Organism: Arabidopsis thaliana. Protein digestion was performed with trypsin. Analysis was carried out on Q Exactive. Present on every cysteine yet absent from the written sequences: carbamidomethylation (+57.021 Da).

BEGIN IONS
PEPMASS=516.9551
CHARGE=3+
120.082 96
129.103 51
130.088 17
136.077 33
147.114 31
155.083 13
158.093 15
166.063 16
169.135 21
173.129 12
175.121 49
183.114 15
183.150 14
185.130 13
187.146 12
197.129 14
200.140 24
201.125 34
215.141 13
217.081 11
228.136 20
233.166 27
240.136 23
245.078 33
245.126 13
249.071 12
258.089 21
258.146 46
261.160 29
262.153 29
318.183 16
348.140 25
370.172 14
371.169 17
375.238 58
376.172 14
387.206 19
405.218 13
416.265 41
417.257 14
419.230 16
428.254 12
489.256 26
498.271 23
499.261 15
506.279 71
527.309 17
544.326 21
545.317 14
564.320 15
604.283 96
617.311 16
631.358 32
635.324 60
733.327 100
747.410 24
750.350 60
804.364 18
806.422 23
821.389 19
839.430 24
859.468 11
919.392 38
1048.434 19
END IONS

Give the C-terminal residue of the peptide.
Arginine (R).

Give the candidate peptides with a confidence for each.
VTLNVYDLSQGLAR (99%)

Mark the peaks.
- imm. Y, 136.077
- y1-NH3, 158.093
- a2, 173.129
- y1, 175.121
- b2-H2O, 183.114
- b2, 201.125
- y4, 416.265
- b4, 428.254
- y5, 544.326
- y6, 631.358
- y8, 859.468